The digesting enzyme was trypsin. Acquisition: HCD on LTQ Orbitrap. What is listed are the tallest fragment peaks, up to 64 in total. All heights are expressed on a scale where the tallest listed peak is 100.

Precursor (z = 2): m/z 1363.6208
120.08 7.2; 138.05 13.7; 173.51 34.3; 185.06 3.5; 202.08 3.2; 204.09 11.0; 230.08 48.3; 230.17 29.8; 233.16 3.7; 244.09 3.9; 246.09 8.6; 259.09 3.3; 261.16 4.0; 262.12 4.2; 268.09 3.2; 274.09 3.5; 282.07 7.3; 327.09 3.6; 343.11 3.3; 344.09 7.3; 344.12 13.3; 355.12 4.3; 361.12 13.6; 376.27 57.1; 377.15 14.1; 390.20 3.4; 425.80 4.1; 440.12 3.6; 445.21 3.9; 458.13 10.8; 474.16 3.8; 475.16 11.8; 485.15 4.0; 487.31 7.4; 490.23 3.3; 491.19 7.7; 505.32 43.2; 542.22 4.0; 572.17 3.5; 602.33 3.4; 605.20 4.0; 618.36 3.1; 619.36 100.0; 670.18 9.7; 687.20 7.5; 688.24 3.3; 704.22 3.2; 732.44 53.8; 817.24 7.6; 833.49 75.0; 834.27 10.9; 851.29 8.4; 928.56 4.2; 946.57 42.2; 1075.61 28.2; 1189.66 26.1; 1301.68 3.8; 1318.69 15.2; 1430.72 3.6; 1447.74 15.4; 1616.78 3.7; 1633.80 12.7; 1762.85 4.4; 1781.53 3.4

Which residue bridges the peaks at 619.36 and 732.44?
They sit 113.08 apart, and that matches leucine or isoleucine (L/I) (residue mass 113.08).

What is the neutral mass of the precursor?
The value is 2725.227 Da, the product of (m/z − 1.00728) and 2.

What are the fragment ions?
376.27 -> y1, 505.32 -> y2, 619.36 -> y3, 732.44 -> y4, 833.49 -> y5, 946.57 -> y6, 1075.61 -> y7, 1189.66 -> y8, 1318.69 -> y9, 1447.74 -> y10, 1633.80 -> y12, 1762.85 -> y13, 230.08 -> b2, 361.12 -> b3, 475.16 -> b4, 704.22 -> b6, 851.29 -> b7, 487.31 -> y2-H2O, 602.33 -> y3-NH3, 928.56 -> y6-H2O, 1301.68 -> y9-NH3, 1430.72 -> y10-NH3, 1616.78 -> y12-NH3, 343.11 -> b3-H2O, 344.09 -> b3-NH3, 458.13 -> b4-NH3, 572.17 -> b5-H2O, 687.20 -> b6-NH3, 834.27 -> b7-NH3, 202.08 -> a2, 233.16 -> internal FL-CO, 244.09 -> internal EN, 246.09 -> internal NM, 259.09 -> internal EE, 261.16 -> internal FL, 262.12 -> internal NF, 344.12 -> internal NDN, 377.15 -> internal DNF, 390.20 -> internal FLE, 490.23 -> internal DNFL, 491.19 -> internal NDNF, 120.08 -> F immonium, 230.17 -> intact tag

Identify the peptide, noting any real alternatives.
DNMNDNFLEGEEENELTLNEK[+229.1629] (prob. 99%)